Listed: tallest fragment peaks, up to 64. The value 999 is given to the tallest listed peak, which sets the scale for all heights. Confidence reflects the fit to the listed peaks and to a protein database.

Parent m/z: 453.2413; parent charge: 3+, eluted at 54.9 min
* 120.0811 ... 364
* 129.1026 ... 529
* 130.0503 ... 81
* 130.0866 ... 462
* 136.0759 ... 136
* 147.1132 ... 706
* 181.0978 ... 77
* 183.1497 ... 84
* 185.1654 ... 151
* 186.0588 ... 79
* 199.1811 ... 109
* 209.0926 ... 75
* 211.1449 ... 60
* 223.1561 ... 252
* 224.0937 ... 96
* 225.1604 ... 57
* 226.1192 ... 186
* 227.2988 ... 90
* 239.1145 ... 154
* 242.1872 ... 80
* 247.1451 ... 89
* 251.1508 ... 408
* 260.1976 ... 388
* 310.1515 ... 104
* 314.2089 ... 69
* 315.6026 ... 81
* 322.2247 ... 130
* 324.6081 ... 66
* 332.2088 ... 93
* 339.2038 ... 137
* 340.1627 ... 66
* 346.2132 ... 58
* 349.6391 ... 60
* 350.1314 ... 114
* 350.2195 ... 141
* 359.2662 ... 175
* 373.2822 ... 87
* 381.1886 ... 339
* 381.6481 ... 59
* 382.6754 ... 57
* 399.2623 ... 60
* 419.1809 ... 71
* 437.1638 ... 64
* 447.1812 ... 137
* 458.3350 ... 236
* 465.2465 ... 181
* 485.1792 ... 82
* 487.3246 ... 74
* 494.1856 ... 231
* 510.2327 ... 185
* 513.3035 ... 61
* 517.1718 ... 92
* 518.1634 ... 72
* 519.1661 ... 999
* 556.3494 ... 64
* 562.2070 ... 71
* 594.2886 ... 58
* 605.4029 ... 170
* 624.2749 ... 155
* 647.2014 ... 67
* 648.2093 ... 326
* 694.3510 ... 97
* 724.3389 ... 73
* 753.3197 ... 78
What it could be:
  HTAAENEFVVLK: very high
Modified residues: none
Chemical formula: C61H96N16O19
Monoisotopic mass: 1356.7038 Da
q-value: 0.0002
Order not fixed by the main ion series: H1-T2
Assigned peaks: 147.1132 is y_1, 260.1976 is y_2, 359.2662 is y_3, 458.3350 is y_4, 605.4029 is y_5, 239.1145 is b_2, 310.1515 is b_3, 381.1886 is b_4, 510.2327 is b_5, 624.2749 is b_6, 753.3197 is b_7, 129.1026 is y_1-H2O, 130.0866 is y_1-NH3, 242.1872 is y_2-H2O, 346.2132 is int. FVV, 120.0811 is imm(F)

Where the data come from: Taxonomy: Arabidopsis thaliana. Sample conditions: strain: Col-0; material: seedlings, 7-day-old; extract: streptavidin pull-down of biotinylated proteins, on-bead trypsin digest. Protease for the digest: trypsin. Which instrument and fragmentation? Orbitrap Exploris 480 and HCD.